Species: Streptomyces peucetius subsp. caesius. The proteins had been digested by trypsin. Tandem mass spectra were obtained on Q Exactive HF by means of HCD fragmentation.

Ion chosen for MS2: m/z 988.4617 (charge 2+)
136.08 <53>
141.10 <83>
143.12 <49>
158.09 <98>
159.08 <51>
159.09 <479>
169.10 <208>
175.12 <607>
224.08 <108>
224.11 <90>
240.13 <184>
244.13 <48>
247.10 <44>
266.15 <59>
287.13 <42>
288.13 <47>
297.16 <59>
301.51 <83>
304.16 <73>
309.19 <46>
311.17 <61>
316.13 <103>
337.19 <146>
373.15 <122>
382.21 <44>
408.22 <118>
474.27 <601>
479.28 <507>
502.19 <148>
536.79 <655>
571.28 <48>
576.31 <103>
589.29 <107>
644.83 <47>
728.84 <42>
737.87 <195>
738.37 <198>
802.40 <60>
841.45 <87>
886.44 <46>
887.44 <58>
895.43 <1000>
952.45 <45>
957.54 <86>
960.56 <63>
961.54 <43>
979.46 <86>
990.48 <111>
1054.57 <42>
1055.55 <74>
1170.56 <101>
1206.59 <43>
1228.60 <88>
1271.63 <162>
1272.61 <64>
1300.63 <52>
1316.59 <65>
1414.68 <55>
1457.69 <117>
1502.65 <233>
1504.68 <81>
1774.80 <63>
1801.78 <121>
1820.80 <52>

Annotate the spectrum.
- 175.12: y1
- 304.16: y2
- 474.27: y4
- 589.29: y5
- 957.54: y8
- 479.28: y8^2
- 536.79: y9^2
- 644.83: y11^2
- 737.87: y12^2
- 802.40: y13^2
- 895.43: y14^2
- 373.15: b3
- 502.19: b4
- 1502.65: b12
- 158.09: y1-NH3
- 287.13: y2-NH3
- 571.28: y5-H2O
- 841.45: y7-NH3
- 1054.57: y9-H2O
- 1055.55: y9-NH3
- 1271.63: y11-NH3
- 1457.69: y12-NH3
- 159.08: a2
- 979.46: precursor-H2O^2
- 288.13: int(WT)
- 316.13: int(WE)
- 159.09: imm. W
- 738.37: y12^2 13C

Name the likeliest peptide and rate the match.
ADWEWTDDVLRDAVER (0.99)

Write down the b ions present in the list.
b3, b4 and b12.

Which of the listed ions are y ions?
y1, y2, y4, y5, y8, y9, y11, y12, y13 and y14.

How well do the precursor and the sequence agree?
The m/z calculates to 988.4609, so the error is +0.8 ppm.

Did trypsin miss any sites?
1 altogether: after R11.